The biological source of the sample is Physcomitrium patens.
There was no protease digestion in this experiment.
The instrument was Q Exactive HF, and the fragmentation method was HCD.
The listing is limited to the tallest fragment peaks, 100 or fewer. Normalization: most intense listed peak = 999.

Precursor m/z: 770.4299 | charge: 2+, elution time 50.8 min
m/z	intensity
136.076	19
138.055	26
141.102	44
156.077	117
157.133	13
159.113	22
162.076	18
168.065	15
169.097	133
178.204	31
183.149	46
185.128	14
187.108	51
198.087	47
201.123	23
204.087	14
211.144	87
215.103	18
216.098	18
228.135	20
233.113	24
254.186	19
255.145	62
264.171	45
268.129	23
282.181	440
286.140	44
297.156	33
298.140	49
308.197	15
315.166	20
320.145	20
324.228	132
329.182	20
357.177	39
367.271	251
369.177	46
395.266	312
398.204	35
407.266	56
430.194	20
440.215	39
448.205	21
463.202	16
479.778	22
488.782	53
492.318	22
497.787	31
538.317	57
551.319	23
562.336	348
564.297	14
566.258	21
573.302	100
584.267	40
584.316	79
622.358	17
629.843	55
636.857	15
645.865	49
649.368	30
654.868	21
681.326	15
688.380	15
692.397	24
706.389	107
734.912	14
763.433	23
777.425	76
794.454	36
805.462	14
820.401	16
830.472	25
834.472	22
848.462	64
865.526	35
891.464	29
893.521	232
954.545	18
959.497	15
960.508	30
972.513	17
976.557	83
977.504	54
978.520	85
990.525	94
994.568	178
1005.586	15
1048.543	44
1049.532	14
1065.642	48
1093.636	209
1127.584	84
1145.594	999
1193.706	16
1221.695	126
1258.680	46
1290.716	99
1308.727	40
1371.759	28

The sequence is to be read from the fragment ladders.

The precursor m/z of 770.4299 at charge 2+ translates to a neutral mass of 1538.845 Da.

The y series goes from the C-terminus, and its starting value is water plus a proton (19.018):
y1 156.077: +137.059 = H
y2 255.145: +99.068 = V
y? 562.336: +307.191 = unidentified residues
y? 649.368: +87.032 = S
y? 706.389: +57.021 = G
y? 777.425: +71.036 = A
y? 848.462: +71.037 = A
y? 977.504: +129.042 = E
y? 1048.543: +71.039 = A
y? 1145.594: +97.051 = P
y? 1258.680: +113.086 = L/I
y? 1371.759: +113.079 = L/I
Gap from the last y ion to MH+: 168.09 = a gap consistent with A + P

b series | from N-terminus | start H+ (1.007):
b2 169.097: +168.090 = a gap consistent with A + P
b3 282.181: +113.084 = L/I
b4 395.266: +113.085 = L/I
b5 492.318: +97.052 = P
b7 692.397: +200.079 = a gap consistent with A + E, or C + P
b8 763.433: +71.036 = A
b9 834.472: +71.039 = A
b11 978.520: +144.048 = a gap consistent with G + S

Result: [168.090 Da]LLPAEAAGS[307.191 Da]VH, incomplete where a mass is shown. L stands for leucine or isoleucine, which have the same mass.

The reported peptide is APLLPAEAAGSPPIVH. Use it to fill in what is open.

168.090: AP, 168.090 by calculation
307.191: PPI, 307.190 by calculation
Whole peptide: calculated 1538.846 Da, measured 1538.845.

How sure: 99%
Interpreted peaks: y12 at 1145.594; b3 at 282.181; y5 at 562.336; b4 at 395.266; a4 at 367.271; b2 at 169.097; internal PLL at 324.228; y1 at 156.077; y7 at 706.389; y12++ at 573.302; internal PL at 211.144; b11 at 978.520; y12-H2O at 1127.584; y8 at 777.425; y9 at 848.462; y2 at 255.145; internal PPIV at 407.266; y13++ at 629.843; y10 at 977.504; internal PAE at 298.140; internal AGS-H2O at 198.087; y13 at 1258.680; internal PAEA at 369.177; internal PL-CO at 183.149; b3-H2O at 264.171; a2 at 141.102; y11 at 1048.543; internal PAEAA at 440.215; y6 at 649.368; b11-H2O at 960.508; y14 at 1371.759; b7 at 692.397; b8 at 763.433; b5 at 492.318; b9 at 834.472; a3 at 254.186; internal AGS at 216.098; y7-H2O at 688.380; internal PPI at 308.197; y10-H2O at 959.497; y15++ at 734.912; y12-H2O++ at 564.297